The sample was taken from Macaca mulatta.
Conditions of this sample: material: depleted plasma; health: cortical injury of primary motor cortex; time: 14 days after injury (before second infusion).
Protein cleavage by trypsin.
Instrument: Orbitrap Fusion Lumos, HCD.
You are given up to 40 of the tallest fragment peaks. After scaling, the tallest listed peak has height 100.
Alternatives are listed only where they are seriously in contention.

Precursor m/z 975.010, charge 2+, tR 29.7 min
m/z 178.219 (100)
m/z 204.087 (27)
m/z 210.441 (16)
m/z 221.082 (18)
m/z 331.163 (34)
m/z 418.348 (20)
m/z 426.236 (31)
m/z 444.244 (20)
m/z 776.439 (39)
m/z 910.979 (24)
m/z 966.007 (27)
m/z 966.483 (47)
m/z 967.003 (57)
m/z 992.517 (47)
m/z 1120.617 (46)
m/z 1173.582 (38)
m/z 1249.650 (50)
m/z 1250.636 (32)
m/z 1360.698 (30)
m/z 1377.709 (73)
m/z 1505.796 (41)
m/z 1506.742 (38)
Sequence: SAATLQQEKTDTVRC(cam)IK, strong, 90%
Mods: carbamidomethylation on C15 | Chemical formula: C80H141N25O29S | Backbone bonds with an ion: 7 of 16 | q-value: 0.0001 | Source protein: Fibulin-1 (FBLN1, F6PLV7) | Protein positions: 563-579 | Residues the ladder does not order: S1-T4, T10-D11, T12-K17
Labelled peaks: 331.16: b4 | 426.24: b5-H2O | 444.24: b5 | 776.44: y6 | 966.01: precursor-H2O^2+ | 966.48: precursor-NH3^2+ | 992.52: y8 | 1120.62: y9 | 1173.58: b11 | 1249.65: y10 | 1360.70: y11-NH3 | 1377.71: y11 | 1505.80: y12